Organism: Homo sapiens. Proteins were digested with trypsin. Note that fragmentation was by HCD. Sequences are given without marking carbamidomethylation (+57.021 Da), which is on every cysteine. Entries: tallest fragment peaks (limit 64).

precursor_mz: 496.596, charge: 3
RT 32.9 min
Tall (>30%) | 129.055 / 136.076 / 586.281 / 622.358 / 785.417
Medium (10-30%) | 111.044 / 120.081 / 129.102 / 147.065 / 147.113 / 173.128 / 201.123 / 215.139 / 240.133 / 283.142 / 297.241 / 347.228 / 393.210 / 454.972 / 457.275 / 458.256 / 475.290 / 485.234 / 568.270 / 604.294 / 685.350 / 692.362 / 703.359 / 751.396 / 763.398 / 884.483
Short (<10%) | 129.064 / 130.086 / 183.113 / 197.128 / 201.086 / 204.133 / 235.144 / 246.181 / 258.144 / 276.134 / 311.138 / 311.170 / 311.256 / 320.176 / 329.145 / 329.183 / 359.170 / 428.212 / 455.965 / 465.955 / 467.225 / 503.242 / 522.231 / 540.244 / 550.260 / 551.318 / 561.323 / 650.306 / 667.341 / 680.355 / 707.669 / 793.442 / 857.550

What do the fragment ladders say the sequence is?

Given a precursor m/z of 496.596 and a charge of 3+, the neutral mass equals 1486.766 Da.

From the C-terminus, the y series, with water plus one proton (19.018) as its origin:
y1 147.113: +128.095 = K
y2 246.181: +99.068 = V
y3 347.228: +101.047 = T
y4 475.290: +128.062 = Q
y5 622.358: +147.068 = F
y6 785.417: +163.059 = Y
y7 884.483: +99.066 = V
Final y -> MH+: 603.29 = residues left unassigned

Reading from the N-terminal end, the b series starts at a proton (1.007):
b2 258.144: +257.137 = perhaps E + K, or R + T (order unknown)
b 503.242: +245.098 = perhaps M + N (order unknown)
b 604.294: +101.052 = T
b 703.359: +99.065 = V

The steps fix <gap 257.137><gap 245.098>TVYFQTVK, where a mass stands for residues that they leave open.

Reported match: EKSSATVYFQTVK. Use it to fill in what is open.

- EK: calculated 257.138, observed 257.137
- SSA: calculated 245.101, observed 245.098
Calculated mass 1486.767 Da; observed 1486.766 Da.

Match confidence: almost certain, 99%
Ions assigned: y6 at 785.417, y5 at 622.358, immonium Y at 136.076, b6-H2O at 586.281, immonium F at 120.081, y4 at 475.290, y1-H2O at 129.102, y1 at 147.113, y3 at 347.228, y4-NH3 at 458.256, internal YF-CO at 283.142, b7 at 703.359, internal TV-CO at 173.128, b6 at 604.294, b7-H2O at 685.350, b5-H2O at 485.234, b2-H2O at 240.133, y4-H2O at 457.275, internal TV at 201.123, y6++ at 393.210, y7 at 884.483, internal YF at 311.138, y1-NH3 at 130.086, y2 at 246.181, internal QTV at 329.183, b5 at 503.242, internal YFQT at 540.244, internal FQ at 276.134, b2 at 258.144, internal QTV-H2O at 311.170, internal TV-H2O at 183.113